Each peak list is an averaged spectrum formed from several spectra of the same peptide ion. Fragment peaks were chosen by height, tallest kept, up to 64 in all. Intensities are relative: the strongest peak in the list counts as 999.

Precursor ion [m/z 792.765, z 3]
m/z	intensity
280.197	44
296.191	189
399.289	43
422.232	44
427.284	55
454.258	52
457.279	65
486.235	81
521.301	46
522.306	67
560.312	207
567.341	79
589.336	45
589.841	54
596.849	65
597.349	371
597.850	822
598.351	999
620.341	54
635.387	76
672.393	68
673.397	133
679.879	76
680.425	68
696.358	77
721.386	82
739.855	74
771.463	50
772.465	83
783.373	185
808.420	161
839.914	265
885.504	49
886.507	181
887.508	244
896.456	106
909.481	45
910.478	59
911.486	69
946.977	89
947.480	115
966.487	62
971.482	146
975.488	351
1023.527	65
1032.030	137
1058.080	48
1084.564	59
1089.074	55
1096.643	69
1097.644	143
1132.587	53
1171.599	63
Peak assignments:
- y(4)+, 457.279
- y(5)+, 620.341
- y(6)+, 721.386
- y(7)+, 808.420
- y(8)+, 971.482
- y(9)+, 1084.564
- y(10)+, 1171.599
- y(13)++, 739.855
- y(14)++, 783.373
- y(15)++, 839.914
- y(16)++, 896.456
- y(17)++, 946.977
- y(18)++, 975.488
- y(19)++, 1032.030
- b(4)+, 427.284
- y(18)-H2O++, 966.487
- y(19)-NH3++, 1023.527
- b(3)-H2O+, 296.191
- b(6)-H2O+, 567.341
- b(7)-H2O+, 680.425
- a(4)+, 399.289
- y(17)++ isotope, 947.480
Proposed peptide: LSLLGTILSSGYSLYSTYGKPR
ID confidence: confident, 99%
Formula: C109H174N26O33
Calculated mass: 2375.2737 Da
Matched intensity: 36%
Bond coverage: 14 of 21
Residues the ladder does not order: L1-L3, S10-Y12, G19-R22

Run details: The biological material was derived from Zea mays. Ion dissociation was performed by CID.